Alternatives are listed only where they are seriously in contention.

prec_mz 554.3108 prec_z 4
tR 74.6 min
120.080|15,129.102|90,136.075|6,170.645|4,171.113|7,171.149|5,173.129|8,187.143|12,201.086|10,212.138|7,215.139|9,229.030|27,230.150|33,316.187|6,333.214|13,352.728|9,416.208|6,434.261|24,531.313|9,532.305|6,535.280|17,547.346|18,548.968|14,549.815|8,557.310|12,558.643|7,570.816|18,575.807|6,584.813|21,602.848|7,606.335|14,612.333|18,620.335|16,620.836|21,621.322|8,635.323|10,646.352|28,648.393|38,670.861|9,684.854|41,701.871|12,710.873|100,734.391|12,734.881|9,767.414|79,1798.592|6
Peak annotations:
* 333.214 = y3
* 434.261 = y4
* 547.346 = y5
* 648.393 = y6
* 612.333 = b6
* 535.280 = b10(2+)
* 584.813 = b11(2+)
* 620.335 = b12(2+)
* 684.854 = b13(2+)
* 734.391 = b14(2+)
* 316.187 = y3-17
* 575.807 = b11-18(2+)
* 549.815 = parent-18(4+)
* 620.836 = b12(2+)+i
Top hit: KAESPVKEEAVAEVVTITKSV [99%]
Formula: C97H168N24O34
Monoisotopic mass: 2213.2155 Da
Matched intensity: 30%
Backbone bonds with an ion: 10 of 20
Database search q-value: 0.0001
Protein match: Neurofilament medium polypeptide (NEFM, P07197)
Measured neutral mass: 2213.214 Da
Order taken from the database: K1-V6, K7-A10, K19-V21

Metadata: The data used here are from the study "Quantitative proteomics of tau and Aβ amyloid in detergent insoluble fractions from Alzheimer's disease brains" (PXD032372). Organism of origin: Homo sapiens. Conditions of this sample: material: frontal cortex; clinical group: Alzheimer's disease. Digested with Lys-N. Fragmentation was carried out by HCD, with Orbitrap Eclipse as the instrument.